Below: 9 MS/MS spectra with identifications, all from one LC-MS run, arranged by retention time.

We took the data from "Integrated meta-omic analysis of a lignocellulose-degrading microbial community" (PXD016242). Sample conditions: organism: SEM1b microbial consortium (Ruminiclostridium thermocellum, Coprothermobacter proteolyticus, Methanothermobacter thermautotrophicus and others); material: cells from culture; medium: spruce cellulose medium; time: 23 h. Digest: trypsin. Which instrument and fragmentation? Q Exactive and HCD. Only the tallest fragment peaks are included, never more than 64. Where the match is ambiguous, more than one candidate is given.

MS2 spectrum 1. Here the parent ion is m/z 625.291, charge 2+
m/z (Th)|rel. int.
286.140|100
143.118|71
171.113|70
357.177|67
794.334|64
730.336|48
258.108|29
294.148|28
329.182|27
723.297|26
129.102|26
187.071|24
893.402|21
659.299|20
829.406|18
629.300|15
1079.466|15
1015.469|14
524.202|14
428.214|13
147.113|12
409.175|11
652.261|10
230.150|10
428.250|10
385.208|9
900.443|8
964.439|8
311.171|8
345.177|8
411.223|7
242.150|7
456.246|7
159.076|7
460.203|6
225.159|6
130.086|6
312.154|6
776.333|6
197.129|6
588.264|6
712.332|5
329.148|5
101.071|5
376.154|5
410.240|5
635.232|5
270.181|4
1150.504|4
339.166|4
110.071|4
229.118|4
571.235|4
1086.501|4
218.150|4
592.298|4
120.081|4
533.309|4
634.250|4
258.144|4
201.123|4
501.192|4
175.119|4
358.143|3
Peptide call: VADAVAAQDDM[Oxidation]K 0.99
Molecular formula: C50H84N14O21S; Measured neutral mass: 1248.567 Da
Matched peaks: 101.071 is Imm-Q | 129.102 is y1-H2O | 130.086 is y1-NH3 | 143.118 is a2 | 147.113 is y1 | 159.076 is internal AD-CO | 171.113 is b2 | 187.071 is internal AD | 230.150 is y2-CH4SO | 242.150 is internal AVA | 258.108 is internal ADA | 258.144 is a3 | 286.140 is b3 | 294.148 is y2 | 329.182 is a4 | 339.166 is b4-H2O | 345.177 is y3-CH4SO | 357.177 is b4 | 409.175 is y3 | 428.250 is a5 | 456.246 is b5 | 460.203 is y4-CH4SO | 524.202 is y4 | 588.264 is y5-CH4SO | 634.250 is y5-H2O | 635.232 is y5-NH3 | 652.261 is y5 | 659.299 is y6-CH4SO | 723.297 is y6 | 730.336 is y7-CH4SO | 794.334 is y7 | 829.406 is y8-CH4SO | 893.402 is y8 | 900.443 is y9-CH4SO | 964.439 is y9 | 1015.469 is y10-CH4SO | 1079.466 is y10 | 1086.501 is y11-CH4SO | 1150.504 is y11

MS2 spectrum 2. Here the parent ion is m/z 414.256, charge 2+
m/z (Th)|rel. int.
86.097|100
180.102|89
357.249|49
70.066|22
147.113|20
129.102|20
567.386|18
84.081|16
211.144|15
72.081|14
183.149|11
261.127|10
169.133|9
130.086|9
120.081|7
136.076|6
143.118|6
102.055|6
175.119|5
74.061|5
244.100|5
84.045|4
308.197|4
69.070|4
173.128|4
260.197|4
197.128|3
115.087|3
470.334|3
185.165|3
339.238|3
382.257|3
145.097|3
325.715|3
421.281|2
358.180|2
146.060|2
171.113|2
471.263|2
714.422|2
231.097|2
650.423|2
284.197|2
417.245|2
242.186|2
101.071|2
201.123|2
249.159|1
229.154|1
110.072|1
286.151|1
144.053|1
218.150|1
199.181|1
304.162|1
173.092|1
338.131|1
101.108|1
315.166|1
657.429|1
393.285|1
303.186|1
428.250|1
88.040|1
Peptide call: IM[Oxidation]PLPLK 0.99
Molecular formula: C39H70N8O9S; Measured neutral mass: 826.497 Da
Matched peaks: 70.066 is Imm-P | 84.081 is Imm-K-NH3 | 86.097 is Imm-L/I | 101.108 is Imm-K | 129.102 is y1-H2O | 130.086 is y1-NH3 | 147.113 is y1 | 183.149 is internal PL-CO | 197.128 is b2-CH4SO | 211.144 is internal PL | 242.186 is y2-H2O | 260.197 is y2 | 261.127 is b2 | 284.197 is y5^2 | 308.197 is internal PLP | 339.238 is y3-H2O | 357.249 is y3 | 358.180 is b3 | 382.257 is precursor-CH4SO^2 | 421.281 is internal PLPL | 470.334 is y4 | 471.263 is b4 | 567.386 is y5 | 650.423 is y6-CH4SO | 714.422 is y6

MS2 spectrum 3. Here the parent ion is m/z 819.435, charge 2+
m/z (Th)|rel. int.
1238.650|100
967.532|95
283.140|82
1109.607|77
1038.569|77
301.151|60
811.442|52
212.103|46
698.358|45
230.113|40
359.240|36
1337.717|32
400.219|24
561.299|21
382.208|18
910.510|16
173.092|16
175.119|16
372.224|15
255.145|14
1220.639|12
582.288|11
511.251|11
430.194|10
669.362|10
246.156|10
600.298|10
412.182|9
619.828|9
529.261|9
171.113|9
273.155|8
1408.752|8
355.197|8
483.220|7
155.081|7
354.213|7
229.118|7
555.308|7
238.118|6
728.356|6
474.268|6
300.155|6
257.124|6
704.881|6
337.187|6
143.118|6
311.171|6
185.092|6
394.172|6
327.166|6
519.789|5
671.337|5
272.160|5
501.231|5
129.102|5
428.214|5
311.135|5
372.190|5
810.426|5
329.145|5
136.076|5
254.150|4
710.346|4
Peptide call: GATAVEAAGVIHSDIAR 0.99
Molecular formula: C69H116N22O24; Measured neutral mass: 1636.855 Da
Matched peaks: 143.118 is internal AV-CO | 155.081 is internal AT-H2O | 171.113 is internal AV | 173.092 is internal AT | 175.119 is y1 | 212.103 is b3-H2O | 229.118 is internal VE | 230.113 is b3 | 246.156 is y2 | 254.150 is internal TAV-H2O | 272.160 is internal TAV | 273.155 is a4 | 283.140 is b4-H2O | 300.155 is internal AVE | 301.151 is b4 | 329.145 is internal EAAG | 359.240 is y3 | 372.224 is a5 | 382.208 is b5-H2O | 400.219 is b5 | 474.268 is y4 | 511.251 is b6-H2O | 519.789 is y10^2 | 529.261 is b6 | 555.308 is y11^2 | 561.299 is y5 | 582.288 is b7-H2O | 600.298 is b7 | 619.828 is y12^2 | 669.362 is y13^2 | 671.337 is b8 | 698.358 is y6 | 704.881 is y14^2 | 710.346 is b9-H2O | 728.356 is b9 | 810.426 is precursor-H2O^2 | 811.442 is y7 | 910.510 is y8 | 967.532 is y9 | 1038.569 is y10 | 1109.607 is y11 | 1220.639 is y12-H2O | 1238.650 is y12 | 1337.717 is y13 | 1408.752 is y14

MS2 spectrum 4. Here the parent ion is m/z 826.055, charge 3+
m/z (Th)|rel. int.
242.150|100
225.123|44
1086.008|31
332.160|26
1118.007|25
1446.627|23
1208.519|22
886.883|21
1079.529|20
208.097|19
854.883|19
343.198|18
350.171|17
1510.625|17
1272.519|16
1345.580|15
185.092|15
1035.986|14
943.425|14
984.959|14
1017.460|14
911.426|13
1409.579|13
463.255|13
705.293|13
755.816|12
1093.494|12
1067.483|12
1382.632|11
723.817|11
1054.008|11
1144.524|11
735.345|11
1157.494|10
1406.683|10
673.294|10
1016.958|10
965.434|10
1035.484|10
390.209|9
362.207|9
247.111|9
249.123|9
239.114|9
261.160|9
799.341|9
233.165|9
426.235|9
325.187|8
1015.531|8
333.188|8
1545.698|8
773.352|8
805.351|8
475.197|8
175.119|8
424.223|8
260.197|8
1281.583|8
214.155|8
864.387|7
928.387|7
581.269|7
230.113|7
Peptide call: LQTTFIYVTHDQTEAM[Oxidation]TM[Oxidation]GTR 0.99
Molecular formula: C105H166N28O37S2; Measured neutral mass: 2475.143 Da
Matched peaks: 175.119 is y1 | 214.155 is a2 | 225.123 is b2-NH3 | 230.113 is internal QT | 233.165 is internal FI-CO | 239.114 is internal TH | 242.150 is b2 | 249.123 is internal TF | 261.160 is internal FI | 325.187 is b3-H2O | 332.160 is internal TTF-H2O | 333.188 is y3 | 343.198 is b3 | 350.171 is internal TTF | 362.207 is internal TFI | 424.223 is internal FIY | 426.235 is b4-H2O | 463.255 is internal TTFI | 581.269 is y5 | 673.294 is y12-CH4SO^2 | 705.293 is y12^2 | 723.817 is y13-CH4SO^2 | 735.345 is y7-CH4SO | 755.816 is y13^2 | 773.352 is y14-CH4SO^2 | 799.341 is y7 | 805.351 is y14^2 | 854.883 is y15-CH4SO^2 | 864.387 is y8-CH4SO | 886.883 is y15^2 | 911.426 is y16-CH4SO^2 | 928.387 is y8 | 943.425 is y16^2 | 965.434 is y9-CH4SO | 984.959 is y17-CH4SO^2 | 1016.958 is y17^2 | 1017.460 is y17^2 iso1 | 1035.484 is y18-CH4SO^2 | 1035.986 is y18-CH4SO^2 iso1 | 1067.483 is y18^2 | 1086.008 is y19-CH4SO^2 | 1093.494 is y10-CH4SO | 1118.007 is y19^2 | 1157.494 is y10 | 1208.519 is y11-CH4SO | 1272.519 is y11 | 1345.580 is y12-CH4SO | 1409.579 is y12 | 1446.627 is y13-CH4SO | 1510.625 is y13 | 1545.698 is y14-CH4SO

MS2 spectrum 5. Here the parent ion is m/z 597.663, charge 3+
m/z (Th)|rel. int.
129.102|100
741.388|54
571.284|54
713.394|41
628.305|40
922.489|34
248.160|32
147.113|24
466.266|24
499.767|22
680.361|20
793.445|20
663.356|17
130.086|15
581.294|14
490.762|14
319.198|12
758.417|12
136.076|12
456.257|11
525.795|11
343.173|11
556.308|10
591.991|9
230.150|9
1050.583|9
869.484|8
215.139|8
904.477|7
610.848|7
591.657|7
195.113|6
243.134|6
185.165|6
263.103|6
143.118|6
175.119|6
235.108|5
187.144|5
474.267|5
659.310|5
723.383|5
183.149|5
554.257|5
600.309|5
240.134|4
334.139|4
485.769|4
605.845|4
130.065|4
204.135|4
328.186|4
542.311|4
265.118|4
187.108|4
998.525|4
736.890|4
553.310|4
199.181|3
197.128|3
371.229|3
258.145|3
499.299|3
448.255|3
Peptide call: RGELDGIKELVDFATK 0.99
Molecular formula: C79H131N21O26; Measured neutral mass: 1789.967 Da
Matched peaks: 129.102 is y1-H2O | 130.086 is y1-NH3 | 147.113 is y1 | 215.139 is internal EL-CO | 230.150 is y2-H2O | 235.108 is internal DF-CO | 240.134 is internal KE-H2O | 243.134 is internal EL | 248.160 is y2 | 258.145 is internal KE | 263.103 is internal DF | 319.198 is y3 | 328.186 is internal LVD | 334.139 is internal DFA | 343.173 is b3 | 371.229 is internal IKE | 448.255 is y4-H2O | 456.257 is b4 | 466.266 is y4 | 490.762 is b9-H2O^2 | 499.767 is b9^2 | 525.795 is y9^2 | 554.257 is b5-NH3 | 556.308 is b10^2 | 571.284 is b5 | 581.294 is y5 | 591.657 is precursor-H2O^3 | 591.991 is precursor-H2O^3 iso1 | 600.309 is a6 | 605.845 is b11^2 | 610.848 is y11^2 | 628.305 is b6 | 663.356 is b12^2 | 680.361 is y6 | 713.394 is a7 | 723.383 is b7-H2O | 736.890 is b13^2 | 741.388 is b7 | 793.445 is y7 | 869.484 is b8 | 904.477 is y8-H2O | 922.489 is y8 | 998.525 is b9 | 1050.583 is y9

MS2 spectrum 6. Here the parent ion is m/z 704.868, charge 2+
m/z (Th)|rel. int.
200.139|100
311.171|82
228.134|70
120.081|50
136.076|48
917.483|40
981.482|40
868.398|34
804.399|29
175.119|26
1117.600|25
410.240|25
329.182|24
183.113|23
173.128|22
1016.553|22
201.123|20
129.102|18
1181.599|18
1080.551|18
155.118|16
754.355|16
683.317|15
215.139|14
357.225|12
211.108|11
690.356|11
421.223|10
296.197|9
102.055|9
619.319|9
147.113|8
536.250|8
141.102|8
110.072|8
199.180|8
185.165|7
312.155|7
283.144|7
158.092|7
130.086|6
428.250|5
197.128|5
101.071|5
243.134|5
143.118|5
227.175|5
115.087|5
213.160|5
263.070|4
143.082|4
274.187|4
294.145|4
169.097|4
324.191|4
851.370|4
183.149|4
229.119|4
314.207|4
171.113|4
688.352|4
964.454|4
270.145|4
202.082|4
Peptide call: NLTVLNAFDM[Oxidation]VR 0.99
Molecular formula: C61H101N17O19S; Measured neutral mass: 1407.721 Da
Matched peaks: 120.081 is Imm-F | 158.092 is y1-NH3 | 173.128 is internal TV-CO | 175.119 is y1 | 183.113 is internal TV-H2O | 185.165 is internal VL-CO | 197.128 is internal LT-H2O | 200.139 is a2 | 201.123 is internal TV | 211.108 is b2-NH3 | 213.160 is internal VL | 215.139 is internal LT | 228.134 is b2 | 263.070 is internal DM[Oxidation] | 274.187 is y2 | 296.197 is internal LTV-H2O | 311.171 is b3-H2O | 312.155 is b3-NH3 | 314.207 is internal LTV | 329.182 is b3 | 357.225 is y3-CH4SO | 410.240 is b4-H2O | 421.223 is y3 | 428.250 is b4 | 536.250 is y4 | 619.319 is y5-CH4SO | 683.317 is y5 | 690.356 is y6-CH4SO | 754.355 is y6 | 804.399 is y7-CH4SO | 851.370 is y7-NH3 | 868.398 is y7 | 917.483 is y8-CH4SO | 964.454 is y8-NH3 | 981.482 is y8 | 1016.553 is y9-CH4SO | 1080.551 is y9 | 1117.600 is y10-CH4SO | 1181.599 is y10

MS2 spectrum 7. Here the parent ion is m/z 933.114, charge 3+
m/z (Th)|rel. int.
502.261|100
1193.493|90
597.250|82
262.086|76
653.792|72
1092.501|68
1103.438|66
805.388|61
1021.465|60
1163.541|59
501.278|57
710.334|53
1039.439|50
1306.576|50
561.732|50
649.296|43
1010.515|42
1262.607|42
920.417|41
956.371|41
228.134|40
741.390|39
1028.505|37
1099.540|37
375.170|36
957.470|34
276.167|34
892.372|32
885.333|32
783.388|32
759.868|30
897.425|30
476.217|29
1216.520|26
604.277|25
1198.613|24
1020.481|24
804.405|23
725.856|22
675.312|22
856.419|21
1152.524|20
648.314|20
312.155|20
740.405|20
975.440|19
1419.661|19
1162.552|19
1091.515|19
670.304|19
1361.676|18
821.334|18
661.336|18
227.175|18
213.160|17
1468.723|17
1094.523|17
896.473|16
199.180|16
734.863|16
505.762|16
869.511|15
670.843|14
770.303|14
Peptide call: INPKEDAEILDTELIFADM[Oxidation]EM[Oxidation]AEK 0.90
Molecular formula: C120H193N27O45S2; Measured neutral mass: 2796.320 Da
Matched peaks: 228.134 is b2 | 476.217 is y4-H2O | 505.762 is b9^2 | 661.336 is b12-H2O^2 | 725.856 is b13-H2O^2 | 734.863 is b13^2 | 770.303 is y6 | 821.334 is y7-CH4SO | 885.333 is y7 | 892.372 is y8-CH4SO | 897.425 is b8 | 956.371 is y8 | 1010.515 is b9 | 1039.439 is y9-CH4SO | 1103.438 is y9 | 1152.524 is y10-CH4SO | 1216.520 is y10 | 1468.723 is b13

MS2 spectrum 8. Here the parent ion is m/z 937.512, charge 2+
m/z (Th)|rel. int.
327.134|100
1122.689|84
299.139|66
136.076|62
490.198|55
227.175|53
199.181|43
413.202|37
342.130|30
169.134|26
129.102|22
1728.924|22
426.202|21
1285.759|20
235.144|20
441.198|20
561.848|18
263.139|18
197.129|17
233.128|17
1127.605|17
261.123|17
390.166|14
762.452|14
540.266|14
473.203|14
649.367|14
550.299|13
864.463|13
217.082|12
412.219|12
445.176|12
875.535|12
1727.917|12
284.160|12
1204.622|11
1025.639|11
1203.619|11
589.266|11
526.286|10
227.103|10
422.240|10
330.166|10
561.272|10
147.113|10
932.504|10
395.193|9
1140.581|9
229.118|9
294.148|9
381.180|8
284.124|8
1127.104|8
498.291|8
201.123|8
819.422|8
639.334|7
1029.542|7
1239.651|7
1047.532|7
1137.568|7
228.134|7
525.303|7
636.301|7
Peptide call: YYYVYPPNIQVLLTK 0.90
Molecular formula: C93H136N18O23; Measured neutral mass: 1873.009 Da
Matched peaks: 129.102 is y1-H2O | 136.076 is Imm-Y | 147.113 is y1 | 299.139 is a2 | 327.134 is b2 | 422.240 is internal PPNI | 426.202 is internal YYV | 490.198 is b3 | 550.299 is internal PPNIQ | 561.272 is a4 | 561.848 is y10^2 | 589.266 is b4 | 649.367 is internal PPNIQV | 1025.639 is y9 | 1122.689 is y10 | 1285.759 is y11 | 1727.917 is b14 | 1728.924 is b14 iso1

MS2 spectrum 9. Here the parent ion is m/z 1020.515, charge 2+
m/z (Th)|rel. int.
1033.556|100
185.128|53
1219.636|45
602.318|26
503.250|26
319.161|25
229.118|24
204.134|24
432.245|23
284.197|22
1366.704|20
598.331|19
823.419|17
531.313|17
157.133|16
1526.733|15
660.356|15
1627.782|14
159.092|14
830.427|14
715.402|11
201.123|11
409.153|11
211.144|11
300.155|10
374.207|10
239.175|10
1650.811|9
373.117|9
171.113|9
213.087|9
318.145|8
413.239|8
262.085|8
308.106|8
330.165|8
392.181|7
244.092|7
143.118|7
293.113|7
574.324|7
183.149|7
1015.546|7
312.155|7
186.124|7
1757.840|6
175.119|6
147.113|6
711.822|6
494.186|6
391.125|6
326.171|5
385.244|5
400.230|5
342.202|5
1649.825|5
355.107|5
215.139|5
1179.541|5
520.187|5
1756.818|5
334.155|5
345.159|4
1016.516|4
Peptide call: LAVETC[Carbamidomethyl]FWPLYEVIDGK 0.99
Molecular formula: C96H142N20O27S; Measured neutral mass: 2039.015 Da
Matched peaks: 143.118 is internal AV-CO | 147.113 is y1 | 157.133 is a2 | 159.092 is Imm-W | 171.113 is internal AV | 183.149 is internal PL-CO | 185.128 is b2 | 186.124 is y2-H2O | 201.123 is internal VE-CO | 204.134 is y2 | 211.144 is internal PL | 229.118 is internal VE | 262.085 is internal TC[Carbamidomethyl] | 284.197 is b3 | 293.113 is internal YE | 300.155 is internal AVE | 308.106 is internal C[Carbamidomethyl]F | 312.155 is internal VET-H2O | 319.161 is y3 | 330.165 is internal VET | 334.155 is internal FW | 342.202 is internal EVI | 373.117 is internal ETC[Carbamidomethyl]-H2O | 374.207 is internal PLY | 385.244 is a4 | 391.125 is internal ETC[Carbamidomethyl] | 392.181 is internal YEV | 409.153 is internal TC[Carbamidomethyl]F | 413.239 is b4 | 432.245 is y4 | 494.186 is internal C[Carbamidomethyl]FW | 503.250 is internal PLYE | 531.313 is y5 | 602.318 is internal PLYEV | 660.356 is y6 | 715.402 is internal PLYEVI | 823.419 is y7 | 1015.546 is y9-H2O | 1033.556 is y9 | 1219.636 is y10 | 1366.704 is y11 | 1526.733 is y12 | 1627.782 is y13 | 1756.818 is y14